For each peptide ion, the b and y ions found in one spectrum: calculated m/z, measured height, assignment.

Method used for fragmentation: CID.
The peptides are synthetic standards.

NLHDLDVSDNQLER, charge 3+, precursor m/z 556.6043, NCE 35
Masse 175.1190 Int. 100 <y1>
Masse 304.1616 Int. 290 <y2>
Masse 330.1772 Int. 90 <y5²⁺>
Masse 354.6692 Int. 30 <b6²⁺>
Masse 365.1932 Int. 10 <b3>
Masse 387.6907 Int. 160 <y6²⁺>
Masse 404.2034 Int. 320 <b7²⁺>
Masse 417.2456 Int. 470 <y3>
Masse 431.2067 Int. 370 <y7²⁺>
Masse 447.7194 Int. 230 <b8²⁺>
Masse 480.7409 Int. 80 <y8²⁺>
Masse 505.2329 Int. 230 <b9²⁺>
Masse 538.2543 Int. 20 <y9²⁺>
Masse 545.3042 Int. 1000 <y4>
Masse 562.2543 Int. 30 <b10²⁺>
Masse 593.3042 Int. 40 <b5>
Masse 594.7964 Int. 20 <y10²⁺>
Masse 626.2836 Int. 310 <b11²⁺>
Masse 659.3471 Int. 270 <y5>
Masse 682.8257 Int. 320 <b12²⁺>
Masse 708.3311 Int. 270 <b6>
Masse 720.8393 Int. 20 <y12²⁺>
Masse 747.3470 Int. 420 <b13²⁺>
Masse 774.3741 Int. 270 <y6>
Masse 777.3813 Int. 20 <y13²⁺>
Masse 807.3995 Int. 450 <b7>
Masse 861.4061 Int. 270 <y7>
Masse 894.4316 Int. 110 <b8>
Masse 1009.4585 Int. 60 <b9>

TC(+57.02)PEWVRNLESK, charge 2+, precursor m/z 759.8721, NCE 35
Masse 234.1448 Int. 93 <y2>
Masse 262.0856 Int. 70 <b2>
Masse 488.1810 Int. 23 <b4>
Masse 516.2853 Int. 47 <y8²⁺>
Masse 580.8066 Int. 23 <y9²⁺>
Masse 590.3144 Int. 47 <y5>
Masse 629.3329 Int. 1000 <y10²⁺>
Masse 674.2603 Int. 23 <b5>
Masse 686.8193 Int. 140 <b11²⁺>
Masse 709.3483 Int. 93 <y11²⁺>
Masse 746.4155 Int. 93 <y6>
Masse 845.4839 Int. 116 <y7>
Masse 929.4298 Int. 23 <b7>
Masse 1031.5632 Int. 116 <y8>
Masse 1043.4728 Int. 47 <b8>
Masse 1156.5568 Int. 70 <b9>
Masse 1257.6586 Int. 419 <y10>
Masse 1285.5994 Int. 349 <b10>
Masse 1372.6315 Int. 70 <b11>

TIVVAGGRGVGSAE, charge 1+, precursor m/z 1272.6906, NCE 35
Masse 413.2758 Int. 38 <b4>
Masse 462.2195 Int. 19 <y5>
Masse 484.3130 Int. 38 <b5>
Masse 519.2409 Int. 57 <y6>
Masse 541.3344 Int. 38 <b6>
Masse 598.3559 Int. 38 <b7>
Masse 675.3420 Int. 113 <y7>
Masse 732.3635 Int. 132 <y8>
Masse 754.4570 Int. 906 <b8>
Masse 789.3849 Int. 264 <y9>
Masse 811.4785 Int. 151 <b9>
Masse 860.4221 Int. 226 <y10>
Masse 910.5469 Int. 132 <b10>
Masse 959.4905 Int. 151 <y11>
Masse 967.5684 Int. 151 <b11>
Masse 1054.6003 Int. 302 <b12>
Masse 1058.5588 Int. 170 <y12>
Masse 1125.6375 Int. 1000 <b13>
Masse 1171.6429 Int. 113 <y13>

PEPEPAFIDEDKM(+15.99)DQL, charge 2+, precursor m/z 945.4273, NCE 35
Masse 505.2108 Int. 20 <y8²⁺>
Masse 522.2228 Int. 10 <y4>
Masse 635.2870 Int. 20 <y10²⁺>
Masse 650.3178 Int. 40 <y5>
Masse 670.8055 Int. 20 <y11²⁺>
Masse 719.3320 Int. 20 <y12²⁺>
Masse 758.3372 Int. 50 <b13²⁺>
Masse 765.3447 Int. 60 <y6>
Masse 768.3563 Int. 1000 <b7>
Masse 783.8533 Int. 20 <y13²⁺>
Masse 815.8507 Int. 40 <b14²⁺>
Masse 832.3796 Int. 40 <y14²⁺>
Masse 879.8800 Int. 90 <b15²⁺>
Masse 881.4404 Int. 50 <b8>
Masse 894.3873 Int. 60 <y7>
Masse 896.9009 Int. 20 <y15²⁺>
Masse 996.4673 Int. 20 <b9>
Masse 1009.4142 Int. 260 <y8>
Masse 1122.4983 Int. 170 <y9>
Masse 1125.5099 Int. 10 <b10>
Masse 1240.5369 Int. 10 <b11>
Masse 1269.5668 Int. 180 <y10>
Masse 1340.6039 Int. 20 <y11>
Masse 1437.6566 Int. 30 <y12>
Masse 1630.6941 Int. 10 <b14>

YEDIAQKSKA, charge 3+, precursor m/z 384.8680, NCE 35
Masse 293.1132 Int. 170 <b2>
Masse 305.1819 Int. 30 <y3>
Masse 316.6899 Int. 80 <y6²⁺>
Masse 373.2320 Int. 370 <y7²⁺>
Masse 408.1401 Int. 50 <b3>
Masse 430.7455 Int. 1000 <y8²⁺>
Masse 433.2769 Int. 40 <y4>
Masse 495.2667 Int. 790 <y9²⁺>
Masse 521.2242 Int. 20 <b4>
Masse 561.3355 Int. 30 <y5>
Masse 632.3726 Int. 70 <y6>

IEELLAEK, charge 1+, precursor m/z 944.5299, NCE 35
Masse 276.1554 Int. 30 <y2>
Masse 347.1925 Int. 550 <y3>
Masse 372.1765 Int. 670 <b3>
Masse 460.2766 Int. 590 <y4>
Masse 485.2606 Int. 660 <b4>
Masse 573.3607 Int. 750 <y5>
Masse 598.3447 Int. 300 <b5>
Masse 669.3818 Int. 590 <b6>
Masse 702.4033 Int. 1000 <y6>
Masse 798.4244 Int. 480 <b7>
Masse 831.4458 Int. 120 <y7>